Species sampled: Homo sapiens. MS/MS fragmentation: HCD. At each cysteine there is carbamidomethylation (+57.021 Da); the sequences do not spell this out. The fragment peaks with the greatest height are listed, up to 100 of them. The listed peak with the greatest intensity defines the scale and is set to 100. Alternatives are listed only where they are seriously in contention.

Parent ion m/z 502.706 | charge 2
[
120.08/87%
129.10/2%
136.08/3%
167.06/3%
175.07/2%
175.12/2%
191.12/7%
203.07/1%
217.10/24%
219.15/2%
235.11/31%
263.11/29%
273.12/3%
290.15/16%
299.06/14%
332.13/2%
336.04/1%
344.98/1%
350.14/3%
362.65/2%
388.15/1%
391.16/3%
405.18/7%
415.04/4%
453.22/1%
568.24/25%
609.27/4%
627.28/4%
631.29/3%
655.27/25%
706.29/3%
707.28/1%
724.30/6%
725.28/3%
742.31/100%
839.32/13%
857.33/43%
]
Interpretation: FDSSYDRN(deam)
Assignment confidence: firm
Modifications: deamidation on N8
Explained intensity: 84%
Bonds covered: 6 of 7
Precursor neutral mass: 1003.397 Da
Residues the ladder does not order: R7-N8
Identified fragments:
290.15  y2
405.18  y3
568.24  y4
655.27  y5
742.31  y6
857.33  y7
263.11  b2
350.14  b3
273.12  y2-NH3
388.15  y3-NH3
724.30  y6-H2O
725.28  y6-NH3
362.65  y6-H2O^2
839.32  y7-H2O
332.13  b3-H2O
235.11  a2
175.07  internal-SS
203.07  internal-DS
120.08  immonium F
136.08  immonium Y